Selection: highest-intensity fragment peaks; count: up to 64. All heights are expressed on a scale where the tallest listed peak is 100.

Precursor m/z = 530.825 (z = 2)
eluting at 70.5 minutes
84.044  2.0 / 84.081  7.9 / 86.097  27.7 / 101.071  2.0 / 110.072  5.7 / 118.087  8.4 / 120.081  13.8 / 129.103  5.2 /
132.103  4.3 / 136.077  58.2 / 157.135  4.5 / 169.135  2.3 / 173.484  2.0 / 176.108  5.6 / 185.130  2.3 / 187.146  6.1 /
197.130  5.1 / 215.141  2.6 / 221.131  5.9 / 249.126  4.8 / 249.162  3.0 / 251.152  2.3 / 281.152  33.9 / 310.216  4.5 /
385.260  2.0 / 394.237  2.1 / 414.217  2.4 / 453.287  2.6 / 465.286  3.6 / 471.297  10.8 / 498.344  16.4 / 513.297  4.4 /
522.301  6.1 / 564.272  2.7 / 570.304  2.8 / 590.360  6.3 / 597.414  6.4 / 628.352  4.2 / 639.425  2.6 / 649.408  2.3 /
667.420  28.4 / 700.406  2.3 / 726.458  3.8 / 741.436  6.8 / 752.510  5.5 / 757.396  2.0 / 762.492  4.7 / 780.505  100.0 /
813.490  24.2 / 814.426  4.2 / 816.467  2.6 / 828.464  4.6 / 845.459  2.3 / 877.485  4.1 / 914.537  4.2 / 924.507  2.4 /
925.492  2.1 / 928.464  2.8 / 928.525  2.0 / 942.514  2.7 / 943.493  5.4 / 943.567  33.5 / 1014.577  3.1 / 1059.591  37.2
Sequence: KQTLPVIYV
Reliability: very high, 99%
Modified residues: none
Chemical formula: C51H85N11O13
Explained intensity: 60%
Bonds covered: 4 of 8
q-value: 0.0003
From protein: Glycogen synthase kinase-3 beta (GSK3B, P49841)
Taxon: Homo sapiens
Neutral mass: 1059.635 Da
Assigned peaks: 84.04 (imm(Q-NH3)), 84.08 (imm(K-NH3)), 86.10 (imm(L/I)), 101.07 (imm(Q)), 118.09 (y1), 136.08 (imm(Y)), 169.14 (internal PV-CO), 197.13 (internal PV), 281.15 (y2), 310.22 (internal LPV), 394.24 (y3), 453.29 (b4-H2O), 471.30 (b4), 590.36 (y5), 639.43 (a6), 649.41 (b6-H2O), 667.42 (b6), 752.51 (a7), 762.49 (b7-H2O), 780.51 (b7), 914.54 (y8-H2O), 943.57 (b8)
Probable second peptide in the scan: TLLHYISNV [z=2] - 215.14 (b2), 465.29 (b4), 628.35 (b5), 741.44 (b6), 828.46 (b7), 845.46 (y7), 942.51 (b8)

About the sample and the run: The sample was obtained from Homo sapiens. Conditions of this sample: run type: fraction series; strain: SK-N-MC expressing HLA-A*02:01; material: cells; health: Ewing sarcoma; treatment: untreated; extract: HLA class I peptides (bb7.2 immunoprecipitation); fraction: 5. Sample preparation did not include digestion with a protease. Analysis was carried out on Orbitrap Fusion.